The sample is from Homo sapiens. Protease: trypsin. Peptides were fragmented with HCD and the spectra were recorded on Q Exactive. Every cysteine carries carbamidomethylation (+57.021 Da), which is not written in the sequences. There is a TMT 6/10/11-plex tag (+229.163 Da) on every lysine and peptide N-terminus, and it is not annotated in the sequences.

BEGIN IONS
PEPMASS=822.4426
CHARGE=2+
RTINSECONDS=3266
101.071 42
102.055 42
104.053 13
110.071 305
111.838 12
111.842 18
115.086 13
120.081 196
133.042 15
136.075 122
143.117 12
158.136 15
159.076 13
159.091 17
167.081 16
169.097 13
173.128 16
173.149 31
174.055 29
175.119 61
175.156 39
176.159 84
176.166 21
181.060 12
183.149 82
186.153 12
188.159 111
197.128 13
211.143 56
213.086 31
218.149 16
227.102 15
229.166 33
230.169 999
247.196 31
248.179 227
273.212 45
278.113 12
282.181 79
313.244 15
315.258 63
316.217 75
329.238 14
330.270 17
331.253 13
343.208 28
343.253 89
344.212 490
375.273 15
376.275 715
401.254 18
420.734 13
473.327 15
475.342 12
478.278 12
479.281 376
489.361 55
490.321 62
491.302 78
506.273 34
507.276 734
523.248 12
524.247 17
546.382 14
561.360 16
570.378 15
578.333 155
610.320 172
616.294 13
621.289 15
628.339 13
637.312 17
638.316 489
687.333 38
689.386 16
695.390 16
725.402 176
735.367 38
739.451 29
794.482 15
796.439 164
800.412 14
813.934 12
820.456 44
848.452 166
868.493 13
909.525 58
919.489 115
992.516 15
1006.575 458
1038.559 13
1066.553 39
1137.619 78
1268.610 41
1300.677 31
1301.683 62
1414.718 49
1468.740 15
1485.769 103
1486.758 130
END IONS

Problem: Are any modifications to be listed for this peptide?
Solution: Negative.

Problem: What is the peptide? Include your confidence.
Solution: NYMPLAFSDK (0.90)

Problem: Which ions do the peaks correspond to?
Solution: {"104.053": "imm M", "120.081": "imm F", "136.075": "imm Y", "183.149": "internal-PL-CO", "211.143": "internal-PL", "230.169": "intact tag", "282.181": "internal-PLA", "316.217": "a1", "344.212": "b1", "376.275": "y1", "479.281": "a2", "491.302": "y2", "507.276": "b2", "578.333": "y3", "610.320": "a3", "621.289": "b3-NH3", "638.316": "b3", "725.402": "y4", "735.367": "b4", "796.439": "y5", "813.934": "prec-NH3++", "820.456": "a5", "848.452": "b5", "909.525": "y6", "919.489": "b6", "1006.575": "y7", "1038.559": "a7", "1066.553": "b7", "1137.619": "y8", "1268.610": "b9", "1300.677": "y9"}

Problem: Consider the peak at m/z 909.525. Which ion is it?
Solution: m/z 909.525 represents y6, namely the last 6 residues (LAFSDK), charge 1+.

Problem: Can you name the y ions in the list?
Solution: y1, y2, y3, y4, y5, y6, y7, y8 and y9.